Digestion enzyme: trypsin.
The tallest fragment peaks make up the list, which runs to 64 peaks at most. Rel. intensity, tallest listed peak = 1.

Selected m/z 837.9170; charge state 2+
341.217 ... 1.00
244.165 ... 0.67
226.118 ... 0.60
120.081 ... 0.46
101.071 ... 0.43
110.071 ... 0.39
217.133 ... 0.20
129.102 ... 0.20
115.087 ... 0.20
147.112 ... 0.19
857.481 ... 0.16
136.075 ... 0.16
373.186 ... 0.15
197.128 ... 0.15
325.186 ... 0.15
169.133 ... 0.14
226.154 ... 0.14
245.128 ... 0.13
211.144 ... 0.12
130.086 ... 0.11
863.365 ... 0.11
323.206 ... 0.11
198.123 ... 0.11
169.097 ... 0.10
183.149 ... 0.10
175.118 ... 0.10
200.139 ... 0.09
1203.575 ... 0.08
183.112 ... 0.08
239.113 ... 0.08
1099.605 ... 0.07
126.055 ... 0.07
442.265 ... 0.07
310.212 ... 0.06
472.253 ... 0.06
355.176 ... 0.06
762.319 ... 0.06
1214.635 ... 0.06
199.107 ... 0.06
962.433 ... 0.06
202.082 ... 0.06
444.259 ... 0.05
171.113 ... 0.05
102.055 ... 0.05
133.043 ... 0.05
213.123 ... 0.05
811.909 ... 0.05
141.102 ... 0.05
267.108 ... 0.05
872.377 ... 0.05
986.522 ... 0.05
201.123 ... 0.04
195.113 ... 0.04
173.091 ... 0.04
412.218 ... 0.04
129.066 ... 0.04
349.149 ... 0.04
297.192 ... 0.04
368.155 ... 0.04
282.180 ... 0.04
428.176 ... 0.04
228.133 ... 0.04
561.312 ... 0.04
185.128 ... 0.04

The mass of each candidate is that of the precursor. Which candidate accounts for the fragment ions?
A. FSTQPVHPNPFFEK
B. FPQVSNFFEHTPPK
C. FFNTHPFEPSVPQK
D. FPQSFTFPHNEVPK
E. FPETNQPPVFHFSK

It's B: FPQVSNFFEHTPPK. Matched b and y ions per candidate: 1 for A, 8 for B, 1 for C, 5 for D and 2 for E.

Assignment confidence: almost certain
What each peak is:
| m/z | ion |
|---|---|
| 101.071 | imm(Q) |
| 102.055 | imm(E) |
| 110.071 | imm(H) |
| 120.081 | imm(F) |
| 129.102 | y(1)-H2O |
| 130.086 | y(1)-NH3 |
| 147.112 | y(1) |
| 171.113 | internal-TP-CO |
| 195.113 | internal-PP |
| 198.123 | internal-PQ-CO |
| 199.107 | internal-TP |
| 200.139 | internal-QV-CO |
| 202.082 | internal-SN |
| 217.133 | a(2) |
| 226.118 | internal-PQ |
| 226.154 | y(2)-H2O |
| 228.133 | internal-QV |
| 239.113 | internal-HT |
| 244.165 | y(2) |
| 245.128 | b(2) |
| 267.108 | internal-EH |
| 323.206 | y(3)-H2O |
| 325.186 | internal-PQV |
| 341.217 | y(3) |
| 349.149 | internal-SNF |
| 355.176 | b(3)-H2O |
| 368.155 | internal-EHT |
| 373.186 | b(3) |
| 412.218 | internal-PQVS |
| 442.265 | y(4) |
| 444.259 | a(4) |
| 472.253 | b(4) |
| 561.312 | y(5)-H2O |
| 1203.575 | y(10) |